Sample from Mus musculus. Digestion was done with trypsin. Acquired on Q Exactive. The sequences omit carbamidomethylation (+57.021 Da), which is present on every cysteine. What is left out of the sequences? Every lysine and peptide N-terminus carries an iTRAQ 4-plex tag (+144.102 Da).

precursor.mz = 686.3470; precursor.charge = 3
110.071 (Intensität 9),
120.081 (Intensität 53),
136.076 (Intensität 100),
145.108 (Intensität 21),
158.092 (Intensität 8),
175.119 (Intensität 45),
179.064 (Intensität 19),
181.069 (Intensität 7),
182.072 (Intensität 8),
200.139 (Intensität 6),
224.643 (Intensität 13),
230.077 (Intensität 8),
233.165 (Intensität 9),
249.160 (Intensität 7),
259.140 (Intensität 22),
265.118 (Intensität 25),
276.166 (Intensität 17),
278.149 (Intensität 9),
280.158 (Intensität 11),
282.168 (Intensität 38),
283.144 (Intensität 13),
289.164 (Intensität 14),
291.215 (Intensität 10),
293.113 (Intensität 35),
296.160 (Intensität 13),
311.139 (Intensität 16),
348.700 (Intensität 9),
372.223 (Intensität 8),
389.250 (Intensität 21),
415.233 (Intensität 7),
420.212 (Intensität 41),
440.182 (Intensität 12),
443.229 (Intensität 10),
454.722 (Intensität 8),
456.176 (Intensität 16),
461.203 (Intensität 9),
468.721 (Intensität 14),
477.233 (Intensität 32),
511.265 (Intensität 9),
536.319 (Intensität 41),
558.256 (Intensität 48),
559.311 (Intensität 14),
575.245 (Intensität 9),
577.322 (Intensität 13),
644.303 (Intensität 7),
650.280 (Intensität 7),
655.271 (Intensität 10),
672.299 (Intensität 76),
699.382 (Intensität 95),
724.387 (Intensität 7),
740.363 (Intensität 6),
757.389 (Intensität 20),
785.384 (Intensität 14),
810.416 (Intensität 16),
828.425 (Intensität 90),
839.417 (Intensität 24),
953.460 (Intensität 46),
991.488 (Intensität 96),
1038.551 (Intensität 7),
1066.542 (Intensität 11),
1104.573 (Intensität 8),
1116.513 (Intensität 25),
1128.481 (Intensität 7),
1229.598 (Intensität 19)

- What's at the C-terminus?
  R, that is, arginine.

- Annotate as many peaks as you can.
  136.076: imm(Y)
991.488: y7
699.382: y5
828.425: y6
672.299: internal PPTFDN
120.081: imm(F)
558.256: internal PPTFD
953.460: b7
175.119: y1
536.319: y4
420.212: b6²⁺
282.168: b1
293.113: internal YE
477.233: b7²⁺
265.118: internal YE-CO
839.417: b6
259.140: y2-NH3
389.250: y3
145.108: intact tag
1229.598: b9
276.166: y2
810.416: y6-H2O
456.176: internal YEY
311.139: internal YF
468.721: b7-NH3²⁺
559.311: b4-H2O
289.164: b4²⁺
283.144: internal YF-CO
296.160: internal PPT
577.322: b4
440.182: internal EYF
1066.542: b8
280.158: b4-H2O²⁺
443.229: internal PPTF
575.245: internal PTFDN
461.203: internal PTFD
110.071: imm(H)
278.149: internal PPT-H2O
1104.573: y8
372.223: y3-NH3
158.092: y1-NH3
230.077: internal DN
1038.551: a8
724.387: b5

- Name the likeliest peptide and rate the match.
  1) HPPTFDNLYEYFITR (firm)

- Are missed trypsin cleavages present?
  Missed cleavages: none.

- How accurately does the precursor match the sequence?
  Error in ppm: +0.8 (calculated m/z 686.3465).